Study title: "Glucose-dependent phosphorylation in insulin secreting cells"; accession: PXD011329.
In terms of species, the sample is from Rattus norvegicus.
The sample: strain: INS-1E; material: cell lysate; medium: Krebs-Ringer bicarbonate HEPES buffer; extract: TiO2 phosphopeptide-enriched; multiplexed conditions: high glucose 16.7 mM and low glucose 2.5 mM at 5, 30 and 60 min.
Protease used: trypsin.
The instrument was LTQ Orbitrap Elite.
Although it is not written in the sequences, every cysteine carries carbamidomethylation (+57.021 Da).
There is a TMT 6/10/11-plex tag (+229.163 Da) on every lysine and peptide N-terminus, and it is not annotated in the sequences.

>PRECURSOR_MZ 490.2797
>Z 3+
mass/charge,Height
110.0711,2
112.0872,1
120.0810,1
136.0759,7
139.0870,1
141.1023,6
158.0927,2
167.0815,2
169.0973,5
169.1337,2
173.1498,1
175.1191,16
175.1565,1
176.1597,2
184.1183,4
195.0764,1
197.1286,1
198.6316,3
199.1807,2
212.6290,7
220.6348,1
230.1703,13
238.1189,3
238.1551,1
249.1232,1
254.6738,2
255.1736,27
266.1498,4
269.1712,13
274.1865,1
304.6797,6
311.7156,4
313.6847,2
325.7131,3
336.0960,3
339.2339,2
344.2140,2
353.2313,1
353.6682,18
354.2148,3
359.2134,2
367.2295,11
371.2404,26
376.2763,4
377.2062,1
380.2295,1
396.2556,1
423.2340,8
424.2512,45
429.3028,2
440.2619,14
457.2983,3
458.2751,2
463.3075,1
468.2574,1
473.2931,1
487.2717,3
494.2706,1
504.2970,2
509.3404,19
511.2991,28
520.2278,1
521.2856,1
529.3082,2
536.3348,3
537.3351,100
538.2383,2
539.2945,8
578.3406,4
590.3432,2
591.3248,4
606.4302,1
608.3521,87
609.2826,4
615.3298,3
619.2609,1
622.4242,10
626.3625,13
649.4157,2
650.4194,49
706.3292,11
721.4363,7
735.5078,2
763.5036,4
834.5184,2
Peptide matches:
1. HGLLLPAS[Phospho]PVR - 99%
PTMs: phosphorylation on S8; Calculated monoisotopic mass: 1467.8166 Da; Explained intensity: 79%; Observed mass: 1467.817 Da; Residues whose order the peaks leave open: P6-A7
Explained peaks: 175.1191 = y1, 274.1865 = y2, 371.2404 = y3, 538.2383 = y4, 706.3292 = y6, 353.6682 = y6²⁺, 367.2295 = b1, 184.1183 = b1²⁺, 424.2512 = b2, 212.6290 = b2²⁺, 537.3351 = b3, 269.1712 = b3²⁺, 650.4194 = b4, 325.7131 = b4²⁺, 763.5036 = b5, 158.0927 = y1-NH3, 353.2313 = y3-H2O, 354.2148 = y3-NH3, 440.2619 = y4-H3PO4, 520.2278 = y4-H2O, 220.6348 = y4-H3PO4²⁺, 511.2991 = y5-H3PO4, 608.3521 = y6-H3PO4, 304.6797 = y6-H3PO4²⁺, 721.4363 = y7-H3PO4, 834.5184 = y8-H3PO4, 457.2983 = b7-H2O²⁺, 339.2339 = a1, 396.2556 = a2, 509.3404 = a3, 622.4242 = a4, 735.5078 = a5, 141.1023 = int PA-CO, 169.0973 = int PA, 169.1337 = int PV-CO, 197.1286 = int PV, 336.0960 = int PAS[Phospho], 110.0711 = H immonium, 112.0872 = R-NH3 immonium, 230.1703 = whole tag